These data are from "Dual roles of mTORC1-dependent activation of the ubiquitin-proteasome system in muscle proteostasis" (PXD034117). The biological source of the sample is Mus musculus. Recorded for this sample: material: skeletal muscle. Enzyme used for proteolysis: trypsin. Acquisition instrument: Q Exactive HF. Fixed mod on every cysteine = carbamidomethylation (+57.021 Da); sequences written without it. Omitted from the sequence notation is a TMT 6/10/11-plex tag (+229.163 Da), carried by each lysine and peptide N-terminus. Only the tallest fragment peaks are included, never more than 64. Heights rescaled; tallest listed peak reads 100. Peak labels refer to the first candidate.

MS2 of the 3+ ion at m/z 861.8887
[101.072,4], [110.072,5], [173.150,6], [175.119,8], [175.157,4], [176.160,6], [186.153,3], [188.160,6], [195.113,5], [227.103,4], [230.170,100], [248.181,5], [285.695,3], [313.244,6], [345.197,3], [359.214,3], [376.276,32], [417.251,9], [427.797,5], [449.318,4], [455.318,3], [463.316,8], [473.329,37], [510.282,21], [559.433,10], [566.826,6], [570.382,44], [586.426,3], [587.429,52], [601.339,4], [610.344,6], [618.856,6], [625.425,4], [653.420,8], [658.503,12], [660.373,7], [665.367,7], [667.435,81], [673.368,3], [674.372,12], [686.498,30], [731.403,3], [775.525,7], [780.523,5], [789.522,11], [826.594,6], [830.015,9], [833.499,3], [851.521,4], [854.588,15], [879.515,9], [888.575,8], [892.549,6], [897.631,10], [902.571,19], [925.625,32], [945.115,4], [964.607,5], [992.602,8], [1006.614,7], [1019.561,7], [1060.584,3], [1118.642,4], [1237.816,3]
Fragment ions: 195.113: internal PP; 227.103: internal PE; 230.170: whole tag; 285.695: y3(2+); 376.276: y1; 427.797: b4(2+); 455.318: y2-H2O; 463.316: b5(2+); 473.329: y2; 559.433: a1; 570.382: y3; 587.429: b1; 653.420: internal PPTK; 658.503: a2; 667.435: y4; 686.498: b2; 780.523: y5; 789.522: b9(2+); 826.594: a4; 830.015: y11(2+); 854.588: b4; 879.515: internal PPTKPE; 897.631: a5; 902.571: b11(2+); 925.625: b5; 1006.614: y7
Top hit: KVPAAPPTKPEIPPPK 0.99
Modifications: only the fixed ones
Theoretical neutral mass: 2582.6335 Da
Precursor error: +4.2 ppm
Bonds covered: 10 of 15
Taxon: Mus musculus
Precursor neutral mass: 2582.644 Da